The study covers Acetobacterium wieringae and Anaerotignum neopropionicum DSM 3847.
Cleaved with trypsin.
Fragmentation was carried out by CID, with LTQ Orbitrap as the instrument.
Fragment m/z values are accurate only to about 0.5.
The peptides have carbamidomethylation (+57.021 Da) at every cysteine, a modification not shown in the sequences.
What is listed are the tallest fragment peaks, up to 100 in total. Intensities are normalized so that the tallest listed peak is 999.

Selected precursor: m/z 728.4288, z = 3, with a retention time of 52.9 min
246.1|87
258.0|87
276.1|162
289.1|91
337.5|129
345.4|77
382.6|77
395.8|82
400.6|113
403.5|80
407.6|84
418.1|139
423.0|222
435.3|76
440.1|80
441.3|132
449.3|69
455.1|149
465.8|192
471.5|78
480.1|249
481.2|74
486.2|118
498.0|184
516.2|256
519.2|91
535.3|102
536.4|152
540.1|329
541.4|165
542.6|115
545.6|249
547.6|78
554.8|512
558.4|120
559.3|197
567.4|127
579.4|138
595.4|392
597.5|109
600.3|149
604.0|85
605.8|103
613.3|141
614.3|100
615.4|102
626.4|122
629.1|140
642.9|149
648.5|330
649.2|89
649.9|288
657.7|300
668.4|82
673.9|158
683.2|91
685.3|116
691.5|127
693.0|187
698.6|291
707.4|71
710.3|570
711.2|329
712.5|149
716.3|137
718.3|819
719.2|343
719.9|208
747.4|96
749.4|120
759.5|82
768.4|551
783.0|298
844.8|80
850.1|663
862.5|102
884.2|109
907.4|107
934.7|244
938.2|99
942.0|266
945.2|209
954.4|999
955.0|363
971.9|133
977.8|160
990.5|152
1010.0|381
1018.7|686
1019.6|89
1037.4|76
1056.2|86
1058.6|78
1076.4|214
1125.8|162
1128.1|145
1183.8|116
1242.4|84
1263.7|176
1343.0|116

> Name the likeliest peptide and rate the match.
1) ALRVPVITGSLVDLTCVLEK | probable, 90%

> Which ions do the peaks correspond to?
954.4 is b18^2, 718.3 is y13^2 or b14^2, 1018.7 is b19^2, 768.4 is b15^2, 554.8 is b11^2, 595.4 is y10^2, 1010.0 is b19-H2O^2, 648.5 is y5, 1076.4 is y9, 498.0 is b10^2, 276.1 is y2, 749.4 is b7 or y6, 907.4 is b9, 862.5 is y7, 519.2 is b5-H2O, 258.0 is y2-H2O, 604.0 is b12^2, 440.1 is b4, 1058.6 is y9-H2O

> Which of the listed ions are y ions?
y2, y5, y7, y9 and y10.

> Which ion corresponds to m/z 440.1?
The annotation at m/z 440.1 is b4, which stands for the first 4 residues (ALRV), charge 1+.

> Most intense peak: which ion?
m/z 954.4, ion b18^2, the first 18 residues (ALRVPVITGSLVDLTCVL), charge 2+.

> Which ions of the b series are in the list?
b4, b9, b10, b11, b12, b15, b18 and b19.